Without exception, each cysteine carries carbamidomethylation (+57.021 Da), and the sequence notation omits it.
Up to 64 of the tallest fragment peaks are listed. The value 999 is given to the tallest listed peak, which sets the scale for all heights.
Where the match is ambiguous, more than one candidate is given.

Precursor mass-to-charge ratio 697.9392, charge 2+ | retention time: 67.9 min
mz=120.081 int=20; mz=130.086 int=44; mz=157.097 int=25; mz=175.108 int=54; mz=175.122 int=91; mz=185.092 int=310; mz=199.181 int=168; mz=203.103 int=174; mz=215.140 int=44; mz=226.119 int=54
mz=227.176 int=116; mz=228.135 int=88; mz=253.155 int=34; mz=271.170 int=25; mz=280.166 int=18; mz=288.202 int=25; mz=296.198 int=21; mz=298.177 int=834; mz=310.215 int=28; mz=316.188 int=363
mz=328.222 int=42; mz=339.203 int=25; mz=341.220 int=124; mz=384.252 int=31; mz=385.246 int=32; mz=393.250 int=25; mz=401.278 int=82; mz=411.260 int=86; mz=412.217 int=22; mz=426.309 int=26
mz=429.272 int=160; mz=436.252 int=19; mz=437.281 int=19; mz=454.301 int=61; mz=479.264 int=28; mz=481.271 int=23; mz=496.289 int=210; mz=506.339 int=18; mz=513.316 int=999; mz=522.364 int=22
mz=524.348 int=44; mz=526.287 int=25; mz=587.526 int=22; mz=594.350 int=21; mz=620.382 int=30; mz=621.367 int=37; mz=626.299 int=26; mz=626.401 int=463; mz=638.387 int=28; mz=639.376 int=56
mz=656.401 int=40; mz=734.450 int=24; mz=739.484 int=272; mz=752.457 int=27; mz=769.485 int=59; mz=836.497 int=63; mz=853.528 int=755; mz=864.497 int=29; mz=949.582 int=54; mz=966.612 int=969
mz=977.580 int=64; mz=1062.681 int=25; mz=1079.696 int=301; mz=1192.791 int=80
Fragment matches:
* 175.108 = a2
* 175.122 = y1
* 185.092 = b2-H2O
* 199.181 = internal LI-CO
* 203.103 = b2
* 215.140 = internal TL
* 226.119 = internal PQ
* 227.176 = internal LI
* 228.135 = internal LN
* 288.202 = y2
* 298.177 = b3-H2O
* 310.215 = internal TLI-H2O
* 316.188 = b3
* 328.222 = internal TLI
* 339.203 = internal IPQ
* 341.220 = internal ILN
* 401.278 = a4
* 411.260 = b4-H2O
* 429.272 = b4
* 454.301 = internal LILN
* 496.289 = y4-NH3
* 513.316 = y4
* 524.348 = b5-H2O
* 626.401 = y5
* 638.387 = b6-H2O
* 639.376 = b6-NH3
* 656.401 = b6
* 739.484 = y6
* 752.457 = b7-NH3
* 769.485 = b7
* 836.497 = y7-NH3
* 853.528 = y7
* 949.582 = y8-NH3
* 966.612 = y8
* 1079.696 = y9
* 1192.791 = y10
Matches: {"TTLILNLIPQLR": 0.99}
Monoisotopic mass: 1393.8657 Da; Share of listed intensity explained: 91%; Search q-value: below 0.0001; Protein match: CobW/HypB/UreG nucleotide-binding domain-containing protein (FUG_LOCUS89411, A0A2H3HSX5); Position in protein: 18-29; Species: Gibberella zeae; Stretches of unproven order: P9-Q10

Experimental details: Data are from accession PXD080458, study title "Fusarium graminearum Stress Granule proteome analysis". The sample was obtained from Fusarium graminearum. Enzyme: trypsin. For these measurements the instrument was Q Exactive.